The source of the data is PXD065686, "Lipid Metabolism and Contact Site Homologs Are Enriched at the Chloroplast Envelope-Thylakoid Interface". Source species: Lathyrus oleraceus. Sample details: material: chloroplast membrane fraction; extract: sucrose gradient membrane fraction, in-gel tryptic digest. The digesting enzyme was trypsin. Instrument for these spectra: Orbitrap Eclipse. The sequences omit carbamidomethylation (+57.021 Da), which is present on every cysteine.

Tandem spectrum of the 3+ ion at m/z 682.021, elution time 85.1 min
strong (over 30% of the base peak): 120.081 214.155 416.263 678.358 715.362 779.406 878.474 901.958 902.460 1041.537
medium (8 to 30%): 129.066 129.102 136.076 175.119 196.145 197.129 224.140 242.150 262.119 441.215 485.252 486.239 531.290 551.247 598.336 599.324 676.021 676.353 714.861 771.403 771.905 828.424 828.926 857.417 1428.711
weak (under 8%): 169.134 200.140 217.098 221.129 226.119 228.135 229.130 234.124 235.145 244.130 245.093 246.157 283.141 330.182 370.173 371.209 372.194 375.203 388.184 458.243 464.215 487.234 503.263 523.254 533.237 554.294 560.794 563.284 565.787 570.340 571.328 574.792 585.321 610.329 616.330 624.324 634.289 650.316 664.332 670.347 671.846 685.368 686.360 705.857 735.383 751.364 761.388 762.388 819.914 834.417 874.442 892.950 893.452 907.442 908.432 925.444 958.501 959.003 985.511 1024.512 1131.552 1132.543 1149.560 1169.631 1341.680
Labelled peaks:
120.08 imm(F)
136.08 imm(Y)
175.12 y1
200.14 internal NI-CO
214.16 a2
224.14 b2-H2O
228.14 internal NI
229.13 y2-NH3
234.12 internal FN-CO
242.15 b2
244.13 internal DK
246.16 y2
262.12 internal FN
371.21 b3-H2O
372.19 b3-NH3
375.20 internal IFN
388.18 internal SGDK
416.26 y4
464.22 internal GDKY
485.25 b4-H2O
486.24 b4-NH3
503.26 b4
531.29 y5
574.79 b10-H2O++
585.32 y10++
598.34 b5-H2O
599.32 b5-NH3
624.32 b11-H2O++
676.02 precursor-H2O+++
676.35 precursor-NH3+++
678.36 y6
685.37 b6-H2O
705.86 y13-H2O++
714.86 y13++
715.36 y13++ iso1
761.39 y7-H2O
771.40 y14++
771.91 y14++ iso1
779.41 y7
819.91 y15-NH3++
828.42 y15++
828.93 y15++ iso1
857.42 b8-H2O
878.47 y8
892.95 y16-H2O++
893.45 y16-NH3++
901.96 y16++
902.46 y16++ iso1
958.50 y17++
959.00 y17++ iso1
985.51 b9-H2O
1024.51 y9-NH3
1041.54 y9
1149.56 b10-NH3
1169.63 y10
1341.68 y12
1428.71 y13
Candidates, best first:
  QIFNISGDKYVTFDGLAR - 99%
Formula: C93H142N24O28
Monoisotopic mass: 2043.0425 Da
Matched intensity: 79%
Backbone bonds with an ion: 15 of 17
Organism: Pisum sativum
Residues the ladder does not order: G7-D8, G15-L16